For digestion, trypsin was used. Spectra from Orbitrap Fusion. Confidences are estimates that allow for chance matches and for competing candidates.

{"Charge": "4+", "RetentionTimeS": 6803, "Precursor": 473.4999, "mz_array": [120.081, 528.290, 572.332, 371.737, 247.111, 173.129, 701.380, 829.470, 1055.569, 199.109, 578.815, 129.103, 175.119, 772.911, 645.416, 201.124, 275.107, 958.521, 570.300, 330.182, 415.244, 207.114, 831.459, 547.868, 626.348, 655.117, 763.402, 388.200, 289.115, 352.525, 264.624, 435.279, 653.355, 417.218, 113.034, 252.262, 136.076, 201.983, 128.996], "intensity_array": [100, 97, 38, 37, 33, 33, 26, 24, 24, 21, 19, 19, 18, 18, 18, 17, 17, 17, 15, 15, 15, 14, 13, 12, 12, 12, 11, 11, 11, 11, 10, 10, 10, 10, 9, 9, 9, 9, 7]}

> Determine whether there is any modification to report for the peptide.
Yes; carboxymethylation on C4.

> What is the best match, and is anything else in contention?
1. FSLC(cm)ILTPEKEHFIR: 0.99

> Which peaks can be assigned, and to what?
175.119 = y1, 435.279 = y3, 572.332 = y4, 701.380 = y5, 829.470 = y6, 415.244 = y6++, 958.521 = y7, 1055.569 = y8, 528.290 = y8++, 352.525 = y8+++, 578.815 = y9++, 570.300 = y9-NH3++, 626.348 = y10-H2O++, 763.402 = y12-H2O++, 330.182 = b3-H2O, 207.114 = a2, 173.129 = int SL-CO, 199.109 = int TP, 201.124 = int SL, 247.111 = int LC(cm)-CO, 275.107 = int LC(cm), 120.081 = imm. F